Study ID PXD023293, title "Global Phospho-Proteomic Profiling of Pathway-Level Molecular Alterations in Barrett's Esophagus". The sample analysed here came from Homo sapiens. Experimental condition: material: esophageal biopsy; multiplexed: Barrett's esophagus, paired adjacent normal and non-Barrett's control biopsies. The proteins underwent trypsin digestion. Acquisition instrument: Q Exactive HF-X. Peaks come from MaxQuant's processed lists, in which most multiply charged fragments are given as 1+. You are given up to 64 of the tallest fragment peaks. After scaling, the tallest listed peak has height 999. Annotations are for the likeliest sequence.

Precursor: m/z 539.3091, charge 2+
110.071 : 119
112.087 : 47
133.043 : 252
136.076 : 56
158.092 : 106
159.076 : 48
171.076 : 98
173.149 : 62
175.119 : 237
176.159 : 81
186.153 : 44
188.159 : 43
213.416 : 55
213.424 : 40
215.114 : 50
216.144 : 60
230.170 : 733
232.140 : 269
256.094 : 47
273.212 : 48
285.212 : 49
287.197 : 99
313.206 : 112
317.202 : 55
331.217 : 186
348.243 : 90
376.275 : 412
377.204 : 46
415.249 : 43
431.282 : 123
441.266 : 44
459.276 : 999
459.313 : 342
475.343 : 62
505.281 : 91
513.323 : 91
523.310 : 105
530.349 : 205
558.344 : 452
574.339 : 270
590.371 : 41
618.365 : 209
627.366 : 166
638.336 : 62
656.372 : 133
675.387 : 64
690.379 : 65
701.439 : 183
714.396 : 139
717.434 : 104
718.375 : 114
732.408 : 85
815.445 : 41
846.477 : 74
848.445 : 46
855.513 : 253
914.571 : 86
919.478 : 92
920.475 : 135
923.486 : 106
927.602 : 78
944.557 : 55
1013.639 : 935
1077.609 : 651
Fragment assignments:
* 230.170 = whole tag
* 1077.609 = precursor
* 232.140 = y2
* 175.119 = y1
* 618.365 = b4
* 158.092 = y1-NH3
* 717.434 = b5
* 505.281 = b3
* 846.477 = b6
* 317.202 = b1
* 215.114 = y2-NH3
* 112.087 = immonium R-NH3
* 590.371 = a4
Assignment: (tmt)-STSLVEGR
Probability correct: 0.90
Next best: none close
Mods: a TMT 6/10/11-plex tag on the N-terminus; Precursor error: +0.7 ppm; Cleavages seen: 6 of 7; Protein: mRNA decay activator protein ZFP36 (ZFP36, P26651); Residues: 58-65; Organism: Homo sapiens; Measured neutral mass: 1076.604 Da; Order taken from the database: T2-S3